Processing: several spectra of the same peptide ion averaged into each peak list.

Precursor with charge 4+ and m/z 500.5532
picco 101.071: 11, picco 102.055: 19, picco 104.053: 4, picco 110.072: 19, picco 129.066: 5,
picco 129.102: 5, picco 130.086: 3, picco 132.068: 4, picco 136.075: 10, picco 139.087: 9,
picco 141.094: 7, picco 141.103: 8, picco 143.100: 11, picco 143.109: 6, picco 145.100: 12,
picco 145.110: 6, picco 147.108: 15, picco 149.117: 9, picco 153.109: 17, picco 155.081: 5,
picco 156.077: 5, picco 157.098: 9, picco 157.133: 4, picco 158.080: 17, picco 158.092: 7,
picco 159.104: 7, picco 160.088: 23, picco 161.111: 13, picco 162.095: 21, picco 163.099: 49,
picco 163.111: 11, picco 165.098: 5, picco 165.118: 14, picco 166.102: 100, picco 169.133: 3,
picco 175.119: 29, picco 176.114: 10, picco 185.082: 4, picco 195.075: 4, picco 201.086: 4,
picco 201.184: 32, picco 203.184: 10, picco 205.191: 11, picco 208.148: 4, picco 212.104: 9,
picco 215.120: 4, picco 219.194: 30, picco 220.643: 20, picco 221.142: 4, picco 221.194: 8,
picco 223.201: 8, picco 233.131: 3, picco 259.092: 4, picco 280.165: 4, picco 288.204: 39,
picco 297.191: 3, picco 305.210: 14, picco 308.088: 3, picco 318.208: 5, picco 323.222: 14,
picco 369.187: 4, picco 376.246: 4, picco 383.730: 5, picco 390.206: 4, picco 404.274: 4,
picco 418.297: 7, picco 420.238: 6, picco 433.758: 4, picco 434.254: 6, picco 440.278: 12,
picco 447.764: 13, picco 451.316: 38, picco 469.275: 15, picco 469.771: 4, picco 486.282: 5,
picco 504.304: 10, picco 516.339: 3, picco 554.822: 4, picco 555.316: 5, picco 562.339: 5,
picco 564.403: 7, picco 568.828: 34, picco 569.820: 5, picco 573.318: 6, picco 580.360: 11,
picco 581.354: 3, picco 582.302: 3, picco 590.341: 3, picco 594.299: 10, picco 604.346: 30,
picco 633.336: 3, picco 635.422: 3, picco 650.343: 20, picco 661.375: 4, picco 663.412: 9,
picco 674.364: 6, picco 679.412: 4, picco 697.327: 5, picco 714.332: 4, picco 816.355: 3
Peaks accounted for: 451.32 y1 | 580.36 y2 | 679.41 y3 | 376.25 b1 | 383.73 b4^2+ | 447.76 b5^2+ | 504.30 b6^2+ | 568.83 b7^2+ | 604.35 b8^2+ | 562.34 y2-18 | 101.07 imm Q | 102.06 imm E | 110.07 imm H | 305.21 intact tag | 581.35 y2 13C
ID: [+304.2054]-ARPHQLEAIVEK[+304.2054] - 99%
Chemical formula: C75[13C]14H151N25[15N]2O24
Calculated mass: 1998.1836 Da
Intensity explained: 20%
Cleavages seen: 9 of 11
Source protein: Exodeoxyribonuclease III (xthA, P09030)
Residues: 13-24
Residues the ladder does not order: R2-H4

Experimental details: Sample: Escherichia coli. How were the ions fragmented? By HCD.